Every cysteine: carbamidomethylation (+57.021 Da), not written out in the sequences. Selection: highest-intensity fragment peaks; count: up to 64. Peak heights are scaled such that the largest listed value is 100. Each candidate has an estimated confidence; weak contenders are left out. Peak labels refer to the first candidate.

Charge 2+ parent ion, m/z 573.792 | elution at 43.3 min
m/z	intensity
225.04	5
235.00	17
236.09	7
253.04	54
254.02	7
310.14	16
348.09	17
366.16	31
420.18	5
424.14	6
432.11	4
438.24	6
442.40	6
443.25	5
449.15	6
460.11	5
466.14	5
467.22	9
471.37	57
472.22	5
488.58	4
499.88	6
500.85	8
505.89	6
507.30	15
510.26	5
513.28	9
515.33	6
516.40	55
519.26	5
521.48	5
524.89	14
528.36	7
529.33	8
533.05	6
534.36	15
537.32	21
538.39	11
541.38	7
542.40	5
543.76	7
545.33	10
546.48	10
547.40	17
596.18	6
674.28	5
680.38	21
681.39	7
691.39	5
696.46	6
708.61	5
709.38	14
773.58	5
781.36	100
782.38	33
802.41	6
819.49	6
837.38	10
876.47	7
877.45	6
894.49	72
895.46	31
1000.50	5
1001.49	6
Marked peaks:
310.14: y2+ +YK
438.24: y3+ +Q
680.38: y5+ +EL
781.36: y6+ +T
894.49: y7+ +L
516.40: y8++ +H
253.04: b2+ +DH
366.16: b3+ +L
467.22: b4+ +T
596.18: b5+ +E
709.38: b6+ +L
837.38: b7+ +Q
1000.50: b8+ +Y
420.18: y3-H2O+
534.36: y4-NH3+
876.47: y7-H2O+
507.30: y8-H2O++
235.00: b2-H2O+
348.09: b3-H2O+
449.15: b4-H2O+
691.39: b6-H2O+
225.04: a2+
782.38: y6+ M+1
895.46: y7+ M+1
Match: DHLTELQYK
P(correct): 99%
Could also be: none close
Elemental formula: C51H79N13O17; Bond coverage: 8 of 8; Protein match: peptide-methionine (R)-S-oxide reductase (pmsR, Q600B0); Residues: 8-16; Organism: Mesomycoplasma hyopneumoniae; Measured neutral mass: 1145.569 Da; Termini: one end was not made by the enzyme; Order not shown by the fragments: none

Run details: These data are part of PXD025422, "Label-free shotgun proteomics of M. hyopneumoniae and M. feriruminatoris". Organisms in this study: Mesomycoplasma hyopneumoniae 232 and Mycoplasma feriruminatoris. Conditions of this sample: strain: 232; material: cells; medium: Hayflick medium without glucose with 0.5% sodium pyruvate; time: 48 h growth. The protease used was trypsin. Mass spectrometer LTQ Orbitrap Velos, fragmentation CID. Fragment tolerance: 0.5 m/z.